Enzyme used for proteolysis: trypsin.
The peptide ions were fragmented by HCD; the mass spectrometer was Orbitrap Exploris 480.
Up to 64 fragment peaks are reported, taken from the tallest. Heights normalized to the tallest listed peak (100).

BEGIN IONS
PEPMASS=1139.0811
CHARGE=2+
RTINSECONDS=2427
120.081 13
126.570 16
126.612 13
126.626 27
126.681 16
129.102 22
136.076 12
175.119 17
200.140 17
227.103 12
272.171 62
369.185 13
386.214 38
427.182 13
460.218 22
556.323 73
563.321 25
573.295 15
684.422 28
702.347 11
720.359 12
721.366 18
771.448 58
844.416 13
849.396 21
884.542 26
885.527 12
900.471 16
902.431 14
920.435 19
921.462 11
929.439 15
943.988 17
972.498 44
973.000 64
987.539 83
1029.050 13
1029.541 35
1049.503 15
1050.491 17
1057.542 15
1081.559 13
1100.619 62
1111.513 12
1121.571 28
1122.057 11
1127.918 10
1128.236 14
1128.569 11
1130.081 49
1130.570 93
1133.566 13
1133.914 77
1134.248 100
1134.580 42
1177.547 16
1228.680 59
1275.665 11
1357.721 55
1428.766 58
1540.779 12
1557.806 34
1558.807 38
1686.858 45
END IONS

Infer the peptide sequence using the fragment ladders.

Precursor (2+) at m/z 1139.0811: neutral mass 2276.148 Da.

The y ions, taken from the C-terminus, build up from water plus a proton (19.018):
y1 175.119: +156.101 = R
y2 272.171: +97.052 = P
y3 386.214: +114.043 = N
y5 556.323: +170.109 = a gap that may be A + V, or G + L/I (this step gives no order)
y6 684.422: +128.099 = K
y7 771.448: +87.026 = S
y8 884.542: +113.094 = L/I
y9 987.539: +102.997 = C
y10 1100.619: +113.080 = L/I
y11 1228.680: +128.061 = Q
y12 1357.721: +129.041 = E
y13 1428.766: +71.045 = A
y14 1557.806: +129.040 = E
y15 1686.858: +129.052 = E
Taking the last y ion from MH+ leaves 590.30 = a gap of unknown composition

b ladder, read from the N-terminal end, beginning with a proton (1.007):
b? 720.359: +719.352 = a gap of unknown composition
b? 849.396: +129.037 = E
b? 920.435: +71.039 = A
b? 1177.547: +257.112 = a gap that may be A + W, or E + Q (this step gives no order)

From these steps alone: {590.30}EEAEQLCLSK{170.109}NPR. L stands for leucine or isoleucine, which have the same mass.

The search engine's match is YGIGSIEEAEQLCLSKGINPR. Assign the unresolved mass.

YGIGSI accounts for the 590.30 gap (calc. 590.306).
GI accounts for the 170.109 gap (calc. 170.106).
Peptide mass: 2276.147 Da (calculated).

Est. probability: 99%
Matched peaks: 175.119 is y1 | 272.171 is y2 | 386.214 is y3 | 556.323 is y5 | 684.422 is y6 | 771.448 is y7 | 884.542 is y8 | 987.539 is y9 | 1100.619 is y10 | 1228.680 is y11 | 1357.721 is y12 | 1428.766 is y13 | 1557.806 is y14 | 1686.858 is y15 | 900.471 is y16^2 | 943.988 is y17^2 | 972.498 is y18^2 | 1029.050 is y19^2 | 1057.542 is y20^2 | 720.359 is b7 | 849.396 is b8 | 920.435 is b9 | 1177.547 is b11 | 369.185 is y3-NH3 | 1540.779 is y14-NH3 | 460.218 is b5-H2O | 573.295 is b6-H2O | 702.347 is b7-H2O | 902.431 is b9-H2O | 1130.081 is p-H2O^2 | 1130.570 is p-NH3^2 | 136.076 is Y immonium | 973.000 is y18^2 isotope | 1558.807 is y14 isotope